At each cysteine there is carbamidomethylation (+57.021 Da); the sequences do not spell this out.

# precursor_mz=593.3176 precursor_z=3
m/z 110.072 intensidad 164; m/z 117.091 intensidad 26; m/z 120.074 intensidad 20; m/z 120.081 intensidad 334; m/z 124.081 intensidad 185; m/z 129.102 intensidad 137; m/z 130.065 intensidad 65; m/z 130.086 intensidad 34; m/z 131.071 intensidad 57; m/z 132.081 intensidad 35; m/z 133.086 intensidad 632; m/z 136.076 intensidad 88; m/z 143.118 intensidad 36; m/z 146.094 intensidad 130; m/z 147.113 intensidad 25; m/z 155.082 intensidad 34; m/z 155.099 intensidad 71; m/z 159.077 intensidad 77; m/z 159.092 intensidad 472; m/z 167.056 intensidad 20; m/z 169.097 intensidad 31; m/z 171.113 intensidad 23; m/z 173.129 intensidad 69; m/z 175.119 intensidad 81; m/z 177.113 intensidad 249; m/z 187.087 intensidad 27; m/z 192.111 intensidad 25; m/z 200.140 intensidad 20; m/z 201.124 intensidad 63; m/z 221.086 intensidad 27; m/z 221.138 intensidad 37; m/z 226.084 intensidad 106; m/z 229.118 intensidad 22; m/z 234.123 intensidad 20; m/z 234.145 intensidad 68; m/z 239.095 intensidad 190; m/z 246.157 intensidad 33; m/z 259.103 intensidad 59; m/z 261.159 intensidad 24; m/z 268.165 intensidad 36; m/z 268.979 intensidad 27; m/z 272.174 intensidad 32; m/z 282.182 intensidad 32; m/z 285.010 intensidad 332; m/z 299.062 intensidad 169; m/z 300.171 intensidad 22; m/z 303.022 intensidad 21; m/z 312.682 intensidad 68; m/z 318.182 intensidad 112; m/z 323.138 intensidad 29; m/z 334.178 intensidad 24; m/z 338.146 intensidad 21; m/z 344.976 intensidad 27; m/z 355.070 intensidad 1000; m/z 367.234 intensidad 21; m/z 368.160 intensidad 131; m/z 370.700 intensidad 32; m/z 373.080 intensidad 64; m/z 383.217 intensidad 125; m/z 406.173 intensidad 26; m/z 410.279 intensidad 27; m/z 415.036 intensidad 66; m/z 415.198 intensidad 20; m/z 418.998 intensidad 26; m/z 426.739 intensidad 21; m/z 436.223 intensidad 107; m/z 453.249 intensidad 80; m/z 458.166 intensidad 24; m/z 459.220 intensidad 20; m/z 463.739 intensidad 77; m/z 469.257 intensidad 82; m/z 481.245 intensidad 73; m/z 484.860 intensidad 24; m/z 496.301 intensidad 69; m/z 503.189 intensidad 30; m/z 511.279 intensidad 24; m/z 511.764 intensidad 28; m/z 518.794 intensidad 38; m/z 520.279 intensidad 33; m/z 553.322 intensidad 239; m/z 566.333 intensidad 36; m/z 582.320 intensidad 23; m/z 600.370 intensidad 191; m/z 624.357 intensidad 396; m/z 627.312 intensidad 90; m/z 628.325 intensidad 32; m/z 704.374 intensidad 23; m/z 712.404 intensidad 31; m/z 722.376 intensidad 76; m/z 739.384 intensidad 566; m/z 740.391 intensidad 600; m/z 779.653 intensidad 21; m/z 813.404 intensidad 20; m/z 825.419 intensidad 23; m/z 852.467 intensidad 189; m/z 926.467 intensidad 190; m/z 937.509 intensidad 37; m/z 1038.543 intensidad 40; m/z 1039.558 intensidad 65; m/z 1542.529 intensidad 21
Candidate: TGGDKPAIWLDAGIHAR
Confidence in the match: 99%
Mods: none | Monoisotopic mass: 1776.9271 Da | Error: +2.2 ppm | Residues whose order the peaks leave open: T1-G2, G3-K5, P6-A7
Ion assignments: 175.119: y1; 246.157: y2; 383.217: y3; 192.111: y3 2+; 496.301: y4; 553.322: y5; 624.357: y6; 312.682: y6 2+; 739.384: y7; 852.467: y8; 426.739: y8 2+; 1038.543: y9; 159.077: b2; 459.220: b5; 627.312: b7; 740.391: b8; 370.700: b8 2+; 926.467: b9; 463.739: b9 2+; 1039.558: b10; 520.279: b10 2+; 722.376: b8-H2O; 511.279: b10-H2O 2+; 511.764: b10-NH3 2+; 282.182: internal-PAI; 410.279: internal-KPAI; 415.198: internal-WLD; 110.072: Imm-H; 159.092: Imm-W

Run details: Sample source (organism): Homo sapiens. Fragmented using HCD.